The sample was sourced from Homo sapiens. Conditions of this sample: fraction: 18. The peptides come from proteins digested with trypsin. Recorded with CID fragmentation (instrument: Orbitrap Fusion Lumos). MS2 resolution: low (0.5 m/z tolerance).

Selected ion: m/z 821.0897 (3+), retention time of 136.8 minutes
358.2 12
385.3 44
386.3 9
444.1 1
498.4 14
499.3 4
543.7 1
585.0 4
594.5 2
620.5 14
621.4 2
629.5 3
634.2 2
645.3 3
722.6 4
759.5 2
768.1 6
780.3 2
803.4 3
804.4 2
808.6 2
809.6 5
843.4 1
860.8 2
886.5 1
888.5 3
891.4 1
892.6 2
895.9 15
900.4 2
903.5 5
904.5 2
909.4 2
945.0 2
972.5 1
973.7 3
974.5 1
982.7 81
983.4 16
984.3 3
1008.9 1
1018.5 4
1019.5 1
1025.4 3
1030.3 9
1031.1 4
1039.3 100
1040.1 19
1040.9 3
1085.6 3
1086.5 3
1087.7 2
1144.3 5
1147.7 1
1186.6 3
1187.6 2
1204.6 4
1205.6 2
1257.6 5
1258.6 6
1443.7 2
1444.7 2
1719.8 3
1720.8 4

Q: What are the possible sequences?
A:
#1 [TMT6plex]-QPPPC[Carbamidomethyl]YLTAWDGSNFLPLR | 0.99

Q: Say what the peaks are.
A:
358.2,b(1)
385.3,y(3)
386.3,y(3) iso1
498.4,y(4)
499.3,y(4) iso1
620.5,b(9)-H2O++
645.3,y(5)
722.6,b(10)++
759.5,y(6)
903.5,y(8)
904.5,y(8) iso1
972.5,b(6)
982.7,b(15)++
1018.5,y(9)
1019.5,y(9) iso1
1030.3,b(16)-H2O++
1039.3,b(16)++
1085.6,b(7)
1144.3,b(18)++
1186.6,b(8)
1204.6,y(10)
1205.6,y(10) iso1
1257.6,b(9)
1443.7,b(10)
1444.7,b(10) iso1

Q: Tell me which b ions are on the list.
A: b1, b6, b7, b8, b9, b10, b15, b16 and b18.

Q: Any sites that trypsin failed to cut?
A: Missed sites: 0.